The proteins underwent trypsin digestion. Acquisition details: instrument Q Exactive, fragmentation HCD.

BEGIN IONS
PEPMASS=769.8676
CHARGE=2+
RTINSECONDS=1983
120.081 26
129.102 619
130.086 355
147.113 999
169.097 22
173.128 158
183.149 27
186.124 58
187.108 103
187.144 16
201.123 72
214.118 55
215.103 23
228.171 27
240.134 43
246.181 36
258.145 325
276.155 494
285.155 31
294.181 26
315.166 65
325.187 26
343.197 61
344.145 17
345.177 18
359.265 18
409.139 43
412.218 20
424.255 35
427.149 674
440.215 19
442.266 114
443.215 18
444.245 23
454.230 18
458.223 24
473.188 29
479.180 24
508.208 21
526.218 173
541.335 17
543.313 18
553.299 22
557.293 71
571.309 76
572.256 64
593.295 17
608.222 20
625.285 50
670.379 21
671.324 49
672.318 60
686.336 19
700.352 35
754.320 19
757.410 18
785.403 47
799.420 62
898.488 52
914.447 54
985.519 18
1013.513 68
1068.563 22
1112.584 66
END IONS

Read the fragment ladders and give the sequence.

The precursor appears at m/z 769.8676 with charge 2+; its neutral mass is 1537.721 Da.

y ions in order from the C-terminus, measured from water plus a proton (19.018):
y1 147.113: +128.095 = K
y2 276.155: +129.042 = E
y3 427.149: +150.994 = C(+47.98)
y4 526.218: +99.069 = V
y5 625.285: +99.067 = V
From the final y ion to the whole peptide (MH+): 913.44 = residues left unassigned

The b ions, taken from the N-terminus, build up from a proton (1.007):
b2 215.103: +214.096 = possibly D + V (order not shown)
b3 343.197: +128.094 = K
b4 442.266: +99.069 = V
b5 557.293: +115.027 = D
b6 672.318: +115.025 = D
b7 785.403: +113.085 = L/I
b8 914.447: +129.044 = E
b9 1013.513: +99.066 = V
b10 1112.584: +99.071 = V
Whole peptide (MH+, less water) minus the last b ion: 408.13 = residues left unassigned

Together the steps give [gap 214.096]KVDDLEVVC[+47.9847]EK, with each open stretch written as its mass. Read L as L or I.

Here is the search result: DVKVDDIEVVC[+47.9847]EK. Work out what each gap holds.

Gap 214.096 -> DV (214.095)
Peptide mass: 1537.718 Da (calculated).

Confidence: 0.90
Matched peaks: 129.10: y(1)-H2O, 130.09: y(1)-NH3, 147.11: y(1), 187.11: a(2), 215.10: b(2), 228.17: int VK, 258.15: y(2)-H2O, 276.16: y(2), 325.19: b(3)-H2O, 343.20: b(3), 344.15: int DDI, 409.14: y(3)-H2O, 424.26: b(4)-H2O, 427.15: y(3), 442.27: b(4), 443.22: int VDDI, 458.22: int KVDD, 473.19: int DDIE, 479.18: int EVVC[+47.9847], 508.21: y(4)-H2O, 526.22: y(4), 557.29: b(5), 625.29: y(5), 672.32: b(6), 757.41: a(7), 785.40: b(7), 914.45: b(8), 985.52: a(9), 1013.51: b(9), 1112.58: b(10)